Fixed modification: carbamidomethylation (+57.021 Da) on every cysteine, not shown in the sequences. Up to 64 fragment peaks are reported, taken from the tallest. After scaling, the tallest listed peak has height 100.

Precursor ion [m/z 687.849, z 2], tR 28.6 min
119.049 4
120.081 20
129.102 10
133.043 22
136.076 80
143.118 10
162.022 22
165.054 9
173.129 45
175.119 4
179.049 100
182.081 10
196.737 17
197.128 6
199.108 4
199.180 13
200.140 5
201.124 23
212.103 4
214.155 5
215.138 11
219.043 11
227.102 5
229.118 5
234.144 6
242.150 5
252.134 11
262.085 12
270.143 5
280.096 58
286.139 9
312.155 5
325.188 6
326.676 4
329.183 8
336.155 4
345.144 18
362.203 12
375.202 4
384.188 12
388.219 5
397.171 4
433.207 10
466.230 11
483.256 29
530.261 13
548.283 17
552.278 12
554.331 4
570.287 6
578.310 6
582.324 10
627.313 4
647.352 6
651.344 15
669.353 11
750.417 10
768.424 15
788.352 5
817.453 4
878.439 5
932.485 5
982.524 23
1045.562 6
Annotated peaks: immonium C(cam) 133.043, y1 179.049, b2 197.128, int PTA-H2O 252.134, y2-H2O 262.085, int PTA 270.143, y2 280.096, int PTAN 384.188, b5-NH3 466.230, b5 483.256, a6 554.331, int PTANVS 570.287, b6 582.324, b7-H2O 651.344, b7 669.353, b8-H2O 750.417, b8 768.424, b10 982.524
Best hit: VPTANVSVVDLTC - 0.99
Modifications: only the fixed ones
Elemental formula: C58H99N15O21S
Share of listed intensity explained: 42%
Cleavages seen: 8 of 12
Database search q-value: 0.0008
From protein: Glyceraldehyde-3-phosphate dehydrogenase (GAPDH, P04406)
Precursor neutral mass: 1373.683 Da
Cleavage: one end was not made by the enzyme

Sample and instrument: organism=Homo sapiens. Conditions of this sample: material: sputum. The digestion used trypsin. Analysis was carried out on Q Exactive HF.